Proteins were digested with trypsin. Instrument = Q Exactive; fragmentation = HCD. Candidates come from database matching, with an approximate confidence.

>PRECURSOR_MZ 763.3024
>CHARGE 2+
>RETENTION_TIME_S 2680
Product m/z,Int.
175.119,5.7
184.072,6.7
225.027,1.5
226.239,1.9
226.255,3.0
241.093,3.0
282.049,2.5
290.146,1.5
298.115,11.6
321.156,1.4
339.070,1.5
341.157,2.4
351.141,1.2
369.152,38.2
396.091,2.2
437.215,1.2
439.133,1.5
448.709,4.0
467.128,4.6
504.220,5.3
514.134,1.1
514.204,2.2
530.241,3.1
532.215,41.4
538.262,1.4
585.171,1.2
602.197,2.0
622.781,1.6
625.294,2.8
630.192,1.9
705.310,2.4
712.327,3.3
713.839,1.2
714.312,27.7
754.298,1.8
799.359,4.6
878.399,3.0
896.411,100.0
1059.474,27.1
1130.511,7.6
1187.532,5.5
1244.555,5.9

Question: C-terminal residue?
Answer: R, that is, arginine.

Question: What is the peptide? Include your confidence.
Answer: S(+79.97)GGGGAYPSSSTFDR
ID confidence: 99%
Lower-ranked matches: n/a

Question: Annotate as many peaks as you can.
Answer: y1 175.119, b3-H3PO4 184.072, b2 225.027, b4-H3PO4 241.093, b3 282.049, y2 290.146, b5-H3PO4 298.115, b4 339.070, b6-H3PO4 369.152, b5 396.091, y3 437.215, a6 439.133, y8²⁺ 448.709, b6 467.128, y9²⁺ 530.241, b7-H3PO4 532.215, y4 538.262, a7 602.197, y12²⁺ 622.781, y5 625.294, b7 630.192, y6 712.327, p-H3PO4²⁺ 714.312, p-H2O²⁺ 754.298, y7 799.359, y8-H2O 878.399, y8 896.411, y9 1059.474, y10 1130.511, y11 1187.532, y12 1244.555

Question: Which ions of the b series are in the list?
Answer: b2, b3, b4, b5, b6 and b7.

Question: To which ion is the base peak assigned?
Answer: m/z 896.411, ion y8, the last 8 residues (PSSSTFDR), charge 1+.